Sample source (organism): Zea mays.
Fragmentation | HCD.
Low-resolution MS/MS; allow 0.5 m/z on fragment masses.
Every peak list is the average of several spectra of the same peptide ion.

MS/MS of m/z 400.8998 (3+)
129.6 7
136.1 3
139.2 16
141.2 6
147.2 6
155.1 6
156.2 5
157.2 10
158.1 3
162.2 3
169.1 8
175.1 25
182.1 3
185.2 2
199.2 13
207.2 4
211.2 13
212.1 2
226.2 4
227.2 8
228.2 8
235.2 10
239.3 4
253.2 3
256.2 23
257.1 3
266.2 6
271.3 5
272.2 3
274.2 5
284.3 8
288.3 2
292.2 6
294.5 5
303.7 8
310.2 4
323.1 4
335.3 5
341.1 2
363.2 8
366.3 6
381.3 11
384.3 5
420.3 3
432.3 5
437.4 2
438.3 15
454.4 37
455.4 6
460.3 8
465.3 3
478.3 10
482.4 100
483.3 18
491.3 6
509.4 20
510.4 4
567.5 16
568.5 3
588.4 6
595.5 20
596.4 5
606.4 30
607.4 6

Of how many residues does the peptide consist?
11 residues long.

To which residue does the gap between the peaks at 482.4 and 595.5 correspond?
A residue mass of 113.1, that of leucine or isoleucine (L/I), matches the observed gap of 113.1.

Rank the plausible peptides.
RVPELPAGPHK [very high]

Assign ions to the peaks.
147.2 (y1); 239.3 (b2-NH3); 256.2 (b2); 284.3 (y2); 335.3 (b3-H2O); 381.3 (y3); 438.3 (y4); 454.4 (a4); 482.4 (b4); 483.3 (b4 M+1); 509.4 (y5); 510.4 (y5 M+1); 595.5 (b5); 596.4 (b5 M+1); 606.4 (y6); 607.4 (y6 M+1)